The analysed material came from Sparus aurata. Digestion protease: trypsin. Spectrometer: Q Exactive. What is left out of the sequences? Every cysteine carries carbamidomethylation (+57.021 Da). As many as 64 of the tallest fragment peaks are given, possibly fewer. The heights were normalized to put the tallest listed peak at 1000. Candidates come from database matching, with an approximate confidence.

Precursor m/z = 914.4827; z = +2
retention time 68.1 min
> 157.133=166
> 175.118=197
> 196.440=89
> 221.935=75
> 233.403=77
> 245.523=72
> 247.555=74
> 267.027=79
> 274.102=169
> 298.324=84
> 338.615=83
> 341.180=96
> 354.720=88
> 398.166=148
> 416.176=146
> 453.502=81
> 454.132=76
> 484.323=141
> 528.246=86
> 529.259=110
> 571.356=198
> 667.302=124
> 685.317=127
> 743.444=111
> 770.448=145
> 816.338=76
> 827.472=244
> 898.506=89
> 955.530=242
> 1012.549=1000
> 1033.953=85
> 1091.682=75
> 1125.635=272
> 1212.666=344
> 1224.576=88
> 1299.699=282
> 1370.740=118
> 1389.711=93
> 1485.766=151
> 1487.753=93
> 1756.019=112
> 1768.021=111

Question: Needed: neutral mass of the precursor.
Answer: Using (m/z − 1.00728) × 2, the mass is 1826.951 Da.

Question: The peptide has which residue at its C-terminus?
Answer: R, that is, arginine.

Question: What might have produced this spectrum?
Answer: AISADASSIGGAGAQSPVLR (prob. 0.99)

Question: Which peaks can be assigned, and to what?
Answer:
a2	157.13
y1	175.12
internal-SAD	274.10
y4	484.32
b6	529.26
y5	571.36
b8-H2O	685.32
y7	770.45
y8	827.47
y9	898.51
y10	955.53
y11	1012.55
y12	1125.64
y13	1212.67
y14	1299.70
y15	1370.74
y16	1485.77